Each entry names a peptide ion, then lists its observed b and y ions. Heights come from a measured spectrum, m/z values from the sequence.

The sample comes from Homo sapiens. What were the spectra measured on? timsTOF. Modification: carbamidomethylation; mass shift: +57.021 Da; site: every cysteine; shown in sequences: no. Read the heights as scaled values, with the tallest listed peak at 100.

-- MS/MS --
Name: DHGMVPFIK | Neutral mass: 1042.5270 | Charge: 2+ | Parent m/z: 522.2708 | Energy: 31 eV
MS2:
253.093	42 "b(2)"
260.197	51 "y(2)"
310.115	40 "b(3)"
407.265	29 "y(3)"
441.155	21 "b(4)"
504.318	44 "y(4)"
540.224	44 "b(5)"
603.386	34 "y(5)"
637.276	51 "b(6)"
784.345	16 "b(7)"
791.448	100 "y(7)"
897.429	36 "b(8)"
928.507	24 "y(8)"

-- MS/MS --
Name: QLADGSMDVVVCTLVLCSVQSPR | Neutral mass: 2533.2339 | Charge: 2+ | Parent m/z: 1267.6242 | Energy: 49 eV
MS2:
272.172	73 "y(2)"
359.204	100 "y(3)"
428.214	71 "b(4)"
586.331	40 "y(5)"
673.363	43 "y(6)"
703.308	20 "b(7)"
818.335	19 "b(8)"
833.393	39 "y(7)"
917.403	39 "b(9)"
946.477	88 "y(8)"
1045.546	96 "y(9)"
1115.540	54 "b(11)"
1259.678	84 "y(11)"
1419.708	66 "y(12)"

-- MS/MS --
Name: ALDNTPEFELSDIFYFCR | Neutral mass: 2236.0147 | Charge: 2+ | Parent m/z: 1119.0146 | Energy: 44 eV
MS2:
515.246	57 "b(5)"
645.281	71 "y(4)"
792.350	100 "y(5)"
905.434	23 "y(6)"
1017.452	20 "b(9)"
1020.461	80 "y(7)"
1107.493	58 "y(8)"
1220.577	53 "y(9)"
1349.620	16 "y(10)"
1445.679	29 "b(13)"